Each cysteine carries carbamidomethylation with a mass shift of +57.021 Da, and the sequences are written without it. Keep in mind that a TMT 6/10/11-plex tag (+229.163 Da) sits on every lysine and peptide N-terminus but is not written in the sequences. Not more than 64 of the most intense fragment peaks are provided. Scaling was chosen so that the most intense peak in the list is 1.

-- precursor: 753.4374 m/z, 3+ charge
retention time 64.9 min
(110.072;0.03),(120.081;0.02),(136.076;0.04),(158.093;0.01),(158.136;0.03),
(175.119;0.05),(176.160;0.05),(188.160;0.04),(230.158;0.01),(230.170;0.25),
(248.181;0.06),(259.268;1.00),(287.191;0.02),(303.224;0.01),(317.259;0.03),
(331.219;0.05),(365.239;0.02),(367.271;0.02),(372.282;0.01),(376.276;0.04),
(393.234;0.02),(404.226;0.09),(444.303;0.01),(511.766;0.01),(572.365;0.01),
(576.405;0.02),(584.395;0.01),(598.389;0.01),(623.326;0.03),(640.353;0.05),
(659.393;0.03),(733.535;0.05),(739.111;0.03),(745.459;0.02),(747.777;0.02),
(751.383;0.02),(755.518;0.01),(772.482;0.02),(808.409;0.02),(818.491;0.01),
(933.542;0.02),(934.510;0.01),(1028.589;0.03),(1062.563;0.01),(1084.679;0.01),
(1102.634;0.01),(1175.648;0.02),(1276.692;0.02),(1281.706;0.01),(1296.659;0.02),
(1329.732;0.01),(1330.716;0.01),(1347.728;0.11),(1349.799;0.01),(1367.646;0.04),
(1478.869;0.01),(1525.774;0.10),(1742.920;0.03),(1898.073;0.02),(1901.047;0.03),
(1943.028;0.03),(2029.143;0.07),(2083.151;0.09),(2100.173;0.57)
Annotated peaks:
376.276: y1 +K
733.535: y2 +K
367.271: y2++
1084.679: y5 +LTD(+21.98)
818.491: y11++
933.542: y13++ +TE
393.234: b1 +Y
623.326: b3 +TE
751.383: b4 +Q
808.409: b5 +G
1525.774: b12
745.459: y10-H2O++
365.239: a1
136.076: imm(Y)
230.170: cleaved tag
Best match: YTEQGPVGLLTDKK with a sodium ion in place of a proton (+21.982 Da) (unlocalised) [40%]
Neutral mass: 2257.290 Da

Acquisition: Taxon: Bacillus subtilis PY79. The study asks how metabolic differentiation during sporulation, which depends on the mdfA (yjbA) gene, affects the proteome of mature Bacillus subtilis spores. Wild-type and mdfA deletion spores were labelled with two TMT10plex tags (129C and 130N), combined, and split into eight high-pH reversed-phase fractions. Sample conditions: strain: PY79; material: mature spores; extract: high pH reversed-phase peptide fraction; fraction: 5. Cleaved with trypsin. MS instrument: Orbitrap Fusion.